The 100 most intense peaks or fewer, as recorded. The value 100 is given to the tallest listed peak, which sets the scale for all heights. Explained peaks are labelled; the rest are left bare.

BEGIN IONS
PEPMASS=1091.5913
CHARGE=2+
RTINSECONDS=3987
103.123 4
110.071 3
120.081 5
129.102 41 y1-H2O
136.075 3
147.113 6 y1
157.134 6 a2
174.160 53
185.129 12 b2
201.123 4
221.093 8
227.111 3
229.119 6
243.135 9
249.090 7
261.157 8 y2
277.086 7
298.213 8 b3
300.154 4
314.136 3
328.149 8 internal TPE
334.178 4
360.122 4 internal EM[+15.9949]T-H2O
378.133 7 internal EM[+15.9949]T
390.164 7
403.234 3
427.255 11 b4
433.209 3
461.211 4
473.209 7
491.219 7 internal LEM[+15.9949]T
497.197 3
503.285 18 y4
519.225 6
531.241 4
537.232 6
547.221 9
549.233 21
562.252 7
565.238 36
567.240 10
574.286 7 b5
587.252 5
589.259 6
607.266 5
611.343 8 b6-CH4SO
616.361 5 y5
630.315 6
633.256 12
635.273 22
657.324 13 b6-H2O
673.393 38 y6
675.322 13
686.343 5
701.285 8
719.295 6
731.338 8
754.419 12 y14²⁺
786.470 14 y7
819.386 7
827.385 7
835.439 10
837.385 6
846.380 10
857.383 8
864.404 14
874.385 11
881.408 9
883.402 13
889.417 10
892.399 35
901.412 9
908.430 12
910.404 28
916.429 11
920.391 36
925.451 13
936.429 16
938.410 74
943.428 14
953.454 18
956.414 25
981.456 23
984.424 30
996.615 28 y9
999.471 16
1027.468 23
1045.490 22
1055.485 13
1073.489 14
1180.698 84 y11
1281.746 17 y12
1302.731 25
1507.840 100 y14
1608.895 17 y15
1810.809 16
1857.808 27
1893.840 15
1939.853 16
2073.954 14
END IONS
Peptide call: AILEM[+15.9949]TPETPSPLIGILENK
Reliability: 0.99
Calculated mass: 2181.1603 Da
Share of listed intensity explained: 32%
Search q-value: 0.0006
Measured neutral mass: 2181.168 Da
Stretches of unproven order: A1-I2, P7-E8, P10-S11, P12-L13, L17-E18

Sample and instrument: The digesting enzyme was trypsin.